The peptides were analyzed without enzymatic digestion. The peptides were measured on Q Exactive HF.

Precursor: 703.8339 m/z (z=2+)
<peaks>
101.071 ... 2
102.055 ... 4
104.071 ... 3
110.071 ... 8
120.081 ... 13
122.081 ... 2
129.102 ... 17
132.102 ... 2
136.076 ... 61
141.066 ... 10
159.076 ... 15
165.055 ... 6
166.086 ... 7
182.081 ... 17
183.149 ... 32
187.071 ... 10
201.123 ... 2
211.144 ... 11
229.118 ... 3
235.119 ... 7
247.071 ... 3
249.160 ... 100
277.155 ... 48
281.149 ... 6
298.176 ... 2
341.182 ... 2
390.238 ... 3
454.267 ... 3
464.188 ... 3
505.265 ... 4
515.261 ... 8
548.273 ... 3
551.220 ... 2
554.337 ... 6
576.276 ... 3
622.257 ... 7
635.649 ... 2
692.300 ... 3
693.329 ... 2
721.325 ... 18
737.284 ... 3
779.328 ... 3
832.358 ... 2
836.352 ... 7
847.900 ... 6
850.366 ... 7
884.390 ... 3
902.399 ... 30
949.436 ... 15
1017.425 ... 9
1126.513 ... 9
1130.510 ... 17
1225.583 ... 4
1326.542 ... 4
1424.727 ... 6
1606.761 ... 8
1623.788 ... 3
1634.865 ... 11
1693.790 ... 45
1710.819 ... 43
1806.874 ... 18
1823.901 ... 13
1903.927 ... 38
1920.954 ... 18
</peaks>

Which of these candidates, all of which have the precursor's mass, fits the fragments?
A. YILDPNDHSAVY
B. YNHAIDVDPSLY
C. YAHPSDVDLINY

Answer: A, YILDPNDHSAVY. Match counts for b and y ions: 11 for A, 2 for B and 2 for C.

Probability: 0.99
Interpreted peaks: 249.160 a2 | 136.076 imm Y | 277.155 b2 | 902.399 y8 | 1130.510 y10 | 182.081 y1 | 159.076 internal-SA | 141.066 internal-SA-H2O | 1017.425 y9 | 1126.513 b10 | 110.071 imm H | 622.257 internal-PNDHSA | 281.149 y2 | 1225.583 b11 | 505.265 b4 | 884.390 y8-H2O | 464.188 internal-PNDH | 390.238 b3 | 229.118 internal-LD | 576.276 y5 | 551.220 internal-PNDHS | 201.123 internal-LD-CO